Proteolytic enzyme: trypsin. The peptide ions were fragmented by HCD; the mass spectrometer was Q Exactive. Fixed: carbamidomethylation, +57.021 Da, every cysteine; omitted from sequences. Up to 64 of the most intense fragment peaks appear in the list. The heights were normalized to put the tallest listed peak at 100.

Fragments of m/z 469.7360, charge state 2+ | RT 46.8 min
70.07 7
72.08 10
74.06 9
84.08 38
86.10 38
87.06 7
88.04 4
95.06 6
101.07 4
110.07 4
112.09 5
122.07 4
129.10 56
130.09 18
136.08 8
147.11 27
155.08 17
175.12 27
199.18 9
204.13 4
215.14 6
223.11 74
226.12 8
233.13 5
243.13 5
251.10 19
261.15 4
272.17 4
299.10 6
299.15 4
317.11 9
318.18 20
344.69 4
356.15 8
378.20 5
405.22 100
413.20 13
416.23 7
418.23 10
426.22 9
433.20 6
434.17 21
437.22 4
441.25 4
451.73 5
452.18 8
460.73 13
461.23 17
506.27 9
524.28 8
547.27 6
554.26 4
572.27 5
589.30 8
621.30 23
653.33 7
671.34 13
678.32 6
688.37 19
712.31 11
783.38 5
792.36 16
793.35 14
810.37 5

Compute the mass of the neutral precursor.
937.457 Da; that is (m/z − 1.00728) times 2.

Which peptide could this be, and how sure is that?
1) SYVRDGNK	99%

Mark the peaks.
- V immonium, 72.08
- K-NH3 immonium, 84.08
- N immonium, 87.06
- D immonium, 88.04
- R-NH3 immonium, 112.09
- y1-H2O, 129.10
- y1-NH3, 130.09
- Y immonium, 136.08
- y1, 147.11
- a2, 223.11
- b2, 251.10
- y2, 261.15
- y3, 318.18
- y6++, 344.69
- y7++, 426.22
- y4, 433.20
- precursor-H2O++, 460.73
- precursor-NH3++, 461.23
- b4, 506.27
- y5-NH3, 572.27
- y5, 589.30
- b5, 621.30
- y6-NH3, 671.34
- b6, 678.32
- y6, 688.37
- b7, 792.36

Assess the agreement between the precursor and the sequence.
The calculated value is m/z 469.7381, and the resulting error is -4.6 ppm.

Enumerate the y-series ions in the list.
y1, y2, y3, y4, y5, y6 and y7.

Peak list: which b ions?
b2, b4, b5, b6 and b7.

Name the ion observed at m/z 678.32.
The signal at m/z 678.32 is annotated b6: the first 6 residues (SYVRDG), charge 1+.